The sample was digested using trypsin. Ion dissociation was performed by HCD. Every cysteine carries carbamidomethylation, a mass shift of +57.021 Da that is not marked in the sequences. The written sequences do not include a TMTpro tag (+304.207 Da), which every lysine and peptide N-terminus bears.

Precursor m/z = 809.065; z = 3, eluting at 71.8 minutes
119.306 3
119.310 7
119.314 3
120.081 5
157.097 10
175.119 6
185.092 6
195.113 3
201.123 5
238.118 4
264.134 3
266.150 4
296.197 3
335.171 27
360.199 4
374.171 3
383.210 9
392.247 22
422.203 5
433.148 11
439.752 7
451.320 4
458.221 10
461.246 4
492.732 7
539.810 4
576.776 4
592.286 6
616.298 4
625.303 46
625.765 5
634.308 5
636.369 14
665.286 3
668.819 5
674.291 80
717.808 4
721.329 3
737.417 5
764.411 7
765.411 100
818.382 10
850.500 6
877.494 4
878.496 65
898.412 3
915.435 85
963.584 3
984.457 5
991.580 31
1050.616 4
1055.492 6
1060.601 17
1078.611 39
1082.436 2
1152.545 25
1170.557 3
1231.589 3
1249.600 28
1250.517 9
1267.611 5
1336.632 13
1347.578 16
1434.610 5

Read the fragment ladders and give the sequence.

The precursor is at m/z 809.065, its charge is 3+, and its neutral mass is 2424.173 Da.

y series, read from the C-terminus, beginning at water plus a proton (19.018):
y1 175.119: +156.101 = R
y3 360.199: +185.080 = a gap that may be A + N, or G + Q (this step gives no order)
y4 461.246: +101.047 = T
y5 592.286: +131.040 = M
y6 721.329: +129.043 = E
y7 818.382: +97.053 = P
y8 915.435: +97.053 = P
y9 1082.436: +167.001 = S(+79.97)
y11 1250.517: +168.081 = a gap that may be A + P (this step gives no order)
y12 1347.578: +97.061 = P
y13 1434.610: +87.032 = S
Difference between MH+ and the last y ion: 990.57 = a gap of unknown composition

Reading the b ions from the N-terminus, with a proton (1.007) as the start:
b1 392.247: +391.240 = S with the terminal +304.21
b3 636.369: +244.122 = a gap that may be F + P, or L/I + M (this step gives no order)
b4 765.411: +129.042 = E
b5 878.496: +113.085 = L/I
b6 991.580: +113.084 = L/I
b7 1078.611: +87.031 = S

These singly charged ions give only part of the sequence: S{244.122}ELLSP{168.081}S(+79.97)PPEMT{185.080}R. Leu and Ile weigh the same, so both are written L.

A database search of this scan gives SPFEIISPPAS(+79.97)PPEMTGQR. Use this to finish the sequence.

The gap of 244.122 is PF, calculated 244.121.
The gap of 168.081 is PA, calculated 168.090.
The gap of 185.080 is GQ, calculated 185.080.
The peptide's calculated mass is 2424.172 Da.

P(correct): 99%
Assignments: 120.081 Imm-F, 157.097 internal SP-CO, 175.119 y1, 185.092 internal SP, 195.113 internal PP, 201.123 internal IS, 266.150 internal PPA, 360.199 y3, 374.171 internal PFE, 392.247 b1, 433.148 internal PPAS(+79.97), 458.221 y8++, 461.246 y4, 492.732 y9-H3PO4++, 576.776 y11-H3PO4++, 592.286 y5, 625.303 y12-H3PO4++, 625.765 y11++, 636.369 b3, 665.286 y12-H2O++, 668.819 y13-H3PO4++, 674.291 y12++, 717.808 y13++, 721.329 y6, 737.417 a4, 765.411 b4, 818.382 y7, 850.500 a5, 878.496 b5, 898.412 y8-NH3, 915.435 y8, 963.584 a6, 984.457 y9-H3PO4, 991.580 b6, 1050.616 a7, 1055.492 y10-H3PO4, 1060.601 b7-H2O, 1078.611 b7, 1082.436 y9, 1152.545 y11-H3PO4, 1249.600 y12-H3PO4, 1250.517 y11, 1336.632 y13-H3PO4, 1347.578 y12, 1434.610 y13